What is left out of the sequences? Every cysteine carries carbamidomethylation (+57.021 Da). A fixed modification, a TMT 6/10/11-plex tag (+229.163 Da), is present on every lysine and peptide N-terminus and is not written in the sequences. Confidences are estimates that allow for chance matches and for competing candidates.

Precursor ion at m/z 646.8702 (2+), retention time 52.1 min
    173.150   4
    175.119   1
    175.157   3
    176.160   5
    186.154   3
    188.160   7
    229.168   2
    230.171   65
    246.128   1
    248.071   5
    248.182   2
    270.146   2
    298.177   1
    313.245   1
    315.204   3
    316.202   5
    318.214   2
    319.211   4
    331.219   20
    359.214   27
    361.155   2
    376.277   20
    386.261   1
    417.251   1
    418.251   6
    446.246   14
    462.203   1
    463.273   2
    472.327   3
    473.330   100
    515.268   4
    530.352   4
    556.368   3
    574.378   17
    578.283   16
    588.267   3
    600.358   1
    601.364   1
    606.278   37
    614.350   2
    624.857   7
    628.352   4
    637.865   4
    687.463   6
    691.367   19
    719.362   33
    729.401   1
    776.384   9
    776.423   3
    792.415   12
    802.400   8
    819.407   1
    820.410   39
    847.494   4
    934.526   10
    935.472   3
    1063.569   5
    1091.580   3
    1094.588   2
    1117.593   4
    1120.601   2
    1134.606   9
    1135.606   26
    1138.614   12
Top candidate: ESCLTPK
Match confidence: secure
Close rivals: none
Elemental formula: C50[13C]8H99N11[15N]2O17S | Theoretical neutral mass: 1291.7212 Da | Mass error: +3.6 ppm | Matched intensity: 75% | Cleavages seen: 6 of 6 | From protein: Albumin (Alb, P07724) | Neutral mass: 1291.726 Da
Fragment assignments: 230.171: whole tag; 248.071: SC internal; 331.219: a1; 359.214: b1; 361.155: SCL internal; 376.277: y1; 418.251: a2; 446.246: b2; 462.203: SCLT internal; 473.330: y2; 556.368: y3-H2O; 574.378: y3; 578.283: a3; 588.267: b3-H2O; 606.278: b3; 637.865: precursor-H2O²⁺; 687.463: y4; 691.367: a4; 719.362: b4; 792.415: a5; 802.400: b5-H2O; 820.410: b5; 847.494: y5; 934.526: y6

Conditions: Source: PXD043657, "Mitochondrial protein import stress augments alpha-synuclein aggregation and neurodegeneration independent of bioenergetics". The specimen is from Mus musculus. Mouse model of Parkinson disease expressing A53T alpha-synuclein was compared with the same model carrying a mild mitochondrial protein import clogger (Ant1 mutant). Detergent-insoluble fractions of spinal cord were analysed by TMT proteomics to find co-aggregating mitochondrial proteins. Cleaved with trypsin. The peptides were measured on Orbitrap Fusion Lumos.